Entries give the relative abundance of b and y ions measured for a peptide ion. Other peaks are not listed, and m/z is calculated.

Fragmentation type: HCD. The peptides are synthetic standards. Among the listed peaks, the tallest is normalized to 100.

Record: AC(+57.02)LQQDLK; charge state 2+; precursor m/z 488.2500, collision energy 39
(147.113,64) = y1
(232.075,100) = b2
(260.197,88) = y2
(345.159,6) = b3
(375.224,35) = y3
(503.282,38) = y4
(631.341,37) = y5
(744.425,77) = y6
(904.456,5) = y7

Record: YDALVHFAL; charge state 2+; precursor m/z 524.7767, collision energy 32
(132.102,19) = y1
(203.139,8) = y2
(279.098,100) = b2
(350.135,32) = b3
(350.177,4) = b6^2
(350.213,17) = y6^2
(423.711,2) = b7^2
(463.219,4) = b4
(487.266,59) = y4
(562.287,2) = b5
(586.335,23) = y5
(699.346,8) = b6
(699.419,6) = y6
(770.456,38) = y7
(846.414,7) = b7
(885.483,30) = y8
(917.452,5) = b8

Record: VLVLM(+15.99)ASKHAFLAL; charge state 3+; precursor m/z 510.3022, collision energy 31
(132.102,68) = y1
(203.139,30) = y2
(213.160,100) = b2
(312.228,20) = b3
(425.312,3) = b4
(498.289,6) = b9^2
(533.807,12) = b10^2
(607.342,17) = b11^2
(609.339,18) = y11^2
(658.873,18) = y12^2
(715.415,3) = y13^2
(957.552,5) = y9
(1104.587,4) = y10

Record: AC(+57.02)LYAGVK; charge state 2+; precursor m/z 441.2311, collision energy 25
(147.113,4) = y1
(232.075,42) = b2
(246.181,1) = y2
(303.203,5) = y3
(325.697,1) = y6^2
(345.159,5) = b3
(374.240,9) = y4
(405.713,31) = y7^2
(508.222,1) = b4
(537.303,39) = y5
(579.260,1) = b5
(636.281,1) = b6
(650.387,100) = y6
(735.349,1) = b7
(810.418,10) = y7

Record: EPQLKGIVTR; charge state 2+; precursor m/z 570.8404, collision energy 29
(175.119,14) = y1
(227.103,1) = b2
(276.167,8) = y2
(355.161,4) = b3
(375.235,15) = y3
(457.793,20) = y8^2
(468.245,5) = b4
(488.319,7) = y4
(506.319,71) = y9^2
(545.341,100) = y5
(673.436,57) = y6
(786.520,30) = y7
(914.578,12) = y8

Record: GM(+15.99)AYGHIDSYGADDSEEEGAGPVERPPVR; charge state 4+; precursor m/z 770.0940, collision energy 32
(175.119,20) = y1
(205.064,22) = b2
(276.101,12) = b3
(312.701,7) = y5^2
(468.293,24) = y4
(475.283,13) = y8^2
(503.793,29) = y9^2
(539.312,13) = y10^2
(567.823,100) = y11^2
(620.259,3) = b12^2
(624.394,7) = y5
(632.344,68) = y12^2
(633.245,4) = b6
(677.772,2) = b13^2
(696.865,80) = y13^2
(746.329,6) = b7
(761.386,46) = y14^2
(804.902,59) = y15^2
(861.356,11) = b8
(862.416,42) = y16^2
(919.929,39) = y17^2
(934.758,4) = y26^3
(948.388,8) = b9
(955.448,11) = y18^2
(958.437,6) = y27^3
(983.959,28) = y19^2
(1065.490,6) = y20^2
(1109.006,5) = y21^2
(1111.451,8) = b10
(1166.520,10) = y22^2
(1168.473,9) = b11
(1223.062,4) = y23^2
(1239.510,3) = b12
(1354.537,3) = b13
(1469.564,3) = b14

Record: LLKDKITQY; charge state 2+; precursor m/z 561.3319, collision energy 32
(182.081,33) = y1
(227.175,25) = b2
(310.140,12) = y2
(355.270,2) = b3
(406.766,3) = b7^2
(411.187,9) = y3
(448.248,37) = y7^2
(470.795,6) = b8^2
(504.790,21) = y8^2
(524.271,2) = y4
(598.392,17) = b5
(652.366,13) = y5
(711.476,14) = b6
(767.393,40) = y6
(812.524,14) = b7
(895.488,100) = y7
(940.583,6) = b8
(1008.572,19) = y8

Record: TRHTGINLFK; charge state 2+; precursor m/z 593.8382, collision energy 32
(147.113,40) = y1
(258.156,9) = b2
(277.146,1) = b5^2
(294.181,43) = y2
(333.688,5) = b6^2
(390.709,100) = b7^2
(395.215,4) = b3
(407.265,7) = y3
(447.251,69) = b8^2
(465.264,3) = y8^2
(496.263,2) = b4
(520.785,7) = b9^2
(521.308,9) = y4
(553.284,39) = b5
(666.368,13) = b6
(691.414,3) = y6
(780.411,32) = b7
(792.461,3) = y7
(893.495,47) = b8
(929.520,7) = y8
(1040.564,20) = b9

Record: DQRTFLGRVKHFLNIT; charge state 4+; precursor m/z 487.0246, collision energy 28
(120.066,54) = y1
(200.601,1) = b3^2
(233.150,2) = y2
(244.093,1) = b2
(400.194,1) = b3
(446.918,2) = b11^3
(460.277,1) = y4
(495.941,2) = b12^3
(501.242,1) = b4
(533.635,16) = b13^3
(537.296,4) = b9^2
(568.002,1) = y14^3
(571.650,97) = b14^3
(592.849,1) = y10^2
(601.344,3) = b10^2
(609.344,100) = b15^3
(648.310,1) = b5
(649.391,1) = y11^2
(669.873,2) = b11^2
(743.407,2) = b12^2
(799.949,3) = b13^2
(856.971,7) = b14^2

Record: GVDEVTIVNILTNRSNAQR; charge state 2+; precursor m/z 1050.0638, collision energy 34
(157.097,2) = b2
(175.119,24) = y1
(272.124,8) = b3
(303.178,4) = y2
(374.215,3) = y3
(401.167,18) = b4
(488.258,3) = y4
(500.235,7) = b5
(530.286,2) = y9^2
(575.290,11) = y5
(586.828,3) = y10^2
(601.283,10) = b6
(643.850,4) = y11^2
(693.384,6) = y12^2
(714.367,8) = b7
(731.391,1) = y6
(749.926,4) = y13^2
(800.450,7) = y14^2
(813.435,3) = b8
(845.434,2) = y7
(849.984,23) = y15^2
(914.505,100) = y16^2
(927.478,2) = b9
(946.481,2) = y8
(972.019,8) = y17^2
(1040.562,4) = b10
(1059.565,3) = y9
(1172.649,2) = y10
(1286.692,4) = y11
(1368.737,21) = b13
(1385.761,3) = y12
(1524.838,2) = b14
(1599.893,2) = y14
(1925.009,4) = b18

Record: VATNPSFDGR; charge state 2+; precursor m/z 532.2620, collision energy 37
(171.113,27) = b2
(175.119,8) = y1
(232.140,45) = y2
(272.160,5) = b3
(339.664,22) = y6^2
(347.167,6) = y3
(386.203,1) = b4
(396.685,1) = y7^2
(494.236,9) = y4
(581.268,18) = y5
(678.321,100) = y6
(792.363,17) = y7
(893.411,20) = y8
(964.448,8) = y9

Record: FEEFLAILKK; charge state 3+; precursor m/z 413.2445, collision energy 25
(251.192,31) = y4^2
(275.208,38) = y2
(277.118,82) = b2
(286.710,31) = y5^2
(388.292,91) = y3
(406.161,54) = b3
(481.308,58) = y8^2
(501.376,82) = y4
(545.829,62) = y9^2
(553.229,49) = b4
(572.413,100) = y5

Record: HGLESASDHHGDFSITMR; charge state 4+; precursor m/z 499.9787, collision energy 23
(175.119,5) = y1
(204.107,6) = y3^2
(260.649,10) = y4^2
(304.165,4) = y5^2
(306.159,12) = y2
(308.172,2) = b3
(377.699,3) = y6^2
(407.207,100) = y3
(415.174,18) = b12^3
(437.214,9) = b4
(439.200,4) = y11^3
(467.704,2) = b9^2
(468.210,8) = y12^3
(493.208,42) = b14^3
(520.291,33) = y4
(520.900,7) = y14^3
(524.246,8) = b5
(530.903,4) = b15^3
(536.234,3) = b10^2
(564.585,3) = b16^3
(564.745,3) = b11^2
(595.283,5) = b6
(607.323,21) = y5
(620.616,2) = y17^3
(622.258,29) = b12^2
(658.296,12) = y11^2
(695.792,24) = b13^2
(701.812,26) = y12^2
(737.331,6) = y13^2
(739.308,51) = b14^2
(754.392,5) = y6
(780.847,3) = y14^2
(795.850,3) = b15^2
(797.342,3) = b8

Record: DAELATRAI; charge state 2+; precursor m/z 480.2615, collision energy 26
(132.102,4) = y1
(187.071,47) = b2
(203.139,4) = y2
(266.166,4) = y5^2
(316.114,60) = b3
(322.708,2) = y6^2
(359.240,8) = y3
(379.196,3) = b7^2
(387.229,2) = y7^2
(414.714,1) = b8^2
(422.748,1) = y8^2
(429.198,11) = b4
(460.288,39) = y4
(500.235,4) = b5
(531.325,100) = y5
(601.283,1) = b6
(644.409,71) = y6
(757.384,5) = b7
(773.452,26) = y7
(828.421,5) = b8